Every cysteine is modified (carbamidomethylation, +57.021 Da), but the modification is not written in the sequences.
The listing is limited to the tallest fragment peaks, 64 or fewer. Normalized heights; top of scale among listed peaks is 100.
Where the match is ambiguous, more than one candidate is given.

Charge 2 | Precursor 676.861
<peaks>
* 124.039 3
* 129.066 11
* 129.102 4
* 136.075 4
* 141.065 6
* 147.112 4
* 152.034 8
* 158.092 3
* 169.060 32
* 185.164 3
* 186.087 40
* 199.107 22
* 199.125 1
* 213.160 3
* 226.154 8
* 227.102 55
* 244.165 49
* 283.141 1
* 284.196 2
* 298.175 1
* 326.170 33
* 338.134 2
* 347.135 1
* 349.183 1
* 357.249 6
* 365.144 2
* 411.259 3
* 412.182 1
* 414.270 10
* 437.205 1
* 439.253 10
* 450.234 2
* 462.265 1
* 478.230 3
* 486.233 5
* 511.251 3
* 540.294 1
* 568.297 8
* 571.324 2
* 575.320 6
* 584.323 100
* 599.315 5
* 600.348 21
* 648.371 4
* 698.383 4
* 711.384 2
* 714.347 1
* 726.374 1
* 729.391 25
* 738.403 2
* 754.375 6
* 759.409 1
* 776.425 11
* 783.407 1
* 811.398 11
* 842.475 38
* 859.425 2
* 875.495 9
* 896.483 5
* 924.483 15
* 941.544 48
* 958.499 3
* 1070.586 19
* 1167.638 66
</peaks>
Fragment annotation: 147.112 y1 | 244.165 y2 | 357.249 y3 | 414.270 y4 | 600.348 y5 | 729.391 y6 | 842.475 y7 | 941.544 y8 | 1070.586 y9 | 1167.638 y10 | 584.323 y10++ | 186.087 b2 | 283.141 b3 | 412.182 b4 | 511.251 b5 | 129.102 y1-H2O | 226.154 y2-H2O | 711.384 y6-H2O | 575.320 y10-H2O++ | 169.060 b2-NH3 | 158.092 a2 | 185.164 VL-CO internal | 199.107 PE-CO internal | 213.160 VL internal | 227.102 PE internal | 326.170 PEV internal | 439.253 PEVL internal | 486.233 LEWG internal | 568.297 PEVLE internal | 754.375 PEVLEW internal
ID: GQPEVLEWGLPK
Certainty: secure
Modifications: none
Formula: C63H97N15O18
Explained intensity: 83%
Bonds covered: 10 of 11
Taxon: Homo sapiens

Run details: Organism: Homo sapiens. Proteolysis: trypsin. Fragmentation technique: HCD.